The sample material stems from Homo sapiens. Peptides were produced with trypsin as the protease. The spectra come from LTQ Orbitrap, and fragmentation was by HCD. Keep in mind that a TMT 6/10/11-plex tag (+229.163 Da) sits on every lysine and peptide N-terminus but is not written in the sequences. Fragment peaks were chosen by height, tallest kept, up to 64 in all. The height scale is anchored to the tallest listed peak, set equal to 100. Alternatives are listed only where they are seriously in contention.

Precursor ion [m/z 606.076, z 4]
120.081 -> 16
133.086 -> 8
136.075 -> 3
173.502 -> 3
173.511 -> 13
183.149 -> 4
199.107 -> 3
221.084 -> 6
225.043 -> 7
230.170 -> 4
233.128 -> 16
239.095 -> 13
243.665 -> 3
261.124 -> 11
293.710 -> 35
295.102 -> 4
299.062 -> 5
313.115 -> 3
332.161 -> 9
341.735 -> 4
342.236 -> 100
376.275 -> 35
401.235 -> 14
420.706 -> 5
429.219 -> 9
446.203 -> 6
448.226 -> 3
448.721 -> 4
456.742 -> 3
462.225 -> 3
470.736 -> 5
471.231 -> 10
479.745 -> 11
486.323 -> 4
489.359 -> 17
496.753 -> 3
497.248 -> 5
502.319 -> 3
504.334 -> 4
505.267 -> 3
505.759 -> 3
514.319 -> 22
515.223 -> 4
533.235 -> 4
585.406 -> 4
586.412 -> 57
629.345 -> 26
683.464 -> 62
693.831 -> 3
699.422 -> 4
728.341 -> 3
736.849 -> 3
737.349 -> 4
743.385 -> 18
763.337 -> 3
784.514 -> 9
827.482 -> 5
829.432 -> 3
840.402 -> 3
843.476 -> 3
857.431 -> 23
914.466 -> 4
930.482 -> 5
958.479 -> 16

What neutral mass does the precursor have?
2420.275 Da, where the mass equals 4 times (m/z − 1.00728).

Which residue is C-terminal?
Lysine, symbol K.

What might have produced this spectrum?
GNIDNNTPYANSFTPPIK
How sure: near certain, 99%
Runners-up: none

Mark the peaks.
y(1) 376.275; y(2) 489.359; y(3) 586.412; y(3)^2+ 293.710; y(4) 683.464; y(4)^2+ 342.236; y(5) 784.514; b(2) 401.235; b(3) 514.319; b(4) 629.345; b(5) 743.385; b(6) 857.431; b(7) 958.479; b(6)-17 840.402; a(3) 486.323; a(6) 829.432; a(7) 930.482; internal TP 199.107; internal PY-28 233.128; internal PY 261.124; internal PYA 332.161; internal PYAN 446.203; internal PYANS 533.235; Imm-F 120.081; Imm-Y 136.075; tag ion 230.170

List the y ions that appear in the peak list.
y1, y2, y3, y4 and y5.

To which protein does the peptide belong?
EGF-like repeat and discoidin I-like domain-containing protein 3 (EDIL3, O43854), residues 273 to 290.

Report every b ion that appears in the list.
b2, b3, b4, b5, b6 and b7.

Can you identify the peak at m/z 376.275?
m/z 376.275 represents y(1), namely the last residue (K), charge 1+.